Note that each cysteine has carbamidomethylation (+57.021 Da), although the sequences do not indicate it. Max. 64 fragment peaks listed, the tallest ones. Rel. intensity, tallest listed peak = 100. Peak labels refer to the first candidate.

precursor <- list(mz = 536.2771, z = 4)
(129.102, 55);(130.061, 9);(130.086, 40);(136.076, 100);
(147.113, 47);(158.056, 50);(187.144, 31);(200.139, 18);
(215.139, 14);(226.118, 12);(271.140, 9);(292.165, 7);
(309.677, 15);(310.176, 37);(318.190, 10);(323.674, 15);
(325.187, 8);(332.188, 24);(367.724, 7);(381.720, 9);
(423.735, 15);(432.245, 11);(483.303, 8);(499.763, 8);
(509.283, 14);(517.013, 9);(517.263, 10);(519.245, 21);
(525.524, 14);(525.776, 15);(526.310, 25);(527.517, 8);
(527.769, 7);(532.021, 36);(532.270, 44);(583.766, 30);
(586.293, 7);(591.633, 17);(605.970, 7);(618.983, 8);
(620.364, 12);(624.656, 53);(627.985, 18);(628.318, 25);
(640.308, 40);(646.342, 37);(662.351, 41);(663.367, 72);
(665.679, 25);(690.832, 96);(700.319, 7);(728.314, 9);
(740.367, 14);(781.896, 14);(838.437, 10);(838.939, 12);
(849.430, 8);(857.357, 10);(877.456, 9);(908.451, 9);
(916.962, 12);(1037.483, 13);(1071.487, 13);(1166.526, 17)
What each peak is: 136.076 = imm Y, 690.832 = y11²⁺, 663.367 = b5, 129.102 = y1-H2O, 624.656 = y15³⁺, 158.056 = b1, 147.113 = y1, 532.270 = prec-NH3⁴⁺ iso1, 662.351 = y16³⁺, 640.308 = y10²⁺, 130.086 = y1-NH3, 646.342 = b5-NH3, 310.176 = y2, 532.021 = prec-NH3⁴⁺, 187.144 = TL-CO internal, 583.766 = y9²⁺, 526.310 = b4, 332.188 = b5²⁺, 519.245 = y8²⁺, 1166.526 = y9, 591.633 = y14³⁺, 323.674 = b5-NH3²⁺, 423.735 = b7-NH3²⁺, 215.139 = TL internal, 509.283 = b4-NH3, 740.367 = y12²⁺, 1037.483 = y8, 226.118 = PQ internal, 916.962 = b15²⁺, 432.245 = b7²⁺, 877.456 = y7, 130.061 = a1, 271.140 = b2, 381.720 = b6²⁺, 908.451 = b15-NH3²⁺, 292.165 = y2-H2O
Best hit: [Carbamyl]-NLVRHVTLECGREPQYK, probability 90%
Molecular formula: C91H148N30O28S
Calculated monoisotopic mass: 2141.0800 Da
Precursor mass error: -0.3 ppm
Cleavages seen: 12 of 16
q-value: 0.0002
Precursor neutral mass: 2141.079 Da

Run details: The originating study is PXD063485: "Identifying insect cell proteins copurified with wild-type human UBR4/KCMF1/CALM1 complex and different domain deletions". Taxon: Trichoplusia ni. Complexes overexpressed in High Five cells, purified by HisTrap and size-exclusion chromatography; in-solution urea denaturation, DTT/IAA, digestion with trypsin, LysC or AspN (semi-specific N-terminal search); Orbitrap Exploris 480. The sample: strain: High Five cells; material: purified recombinant human UBR4/KCMF1/CALM1 complex with copurified insect proteins; extract: HisTrap affinity and size-exclusion purification. Protein digestion was performed with trypsin. Instrument: Orbitrap Exploris 480, HCD.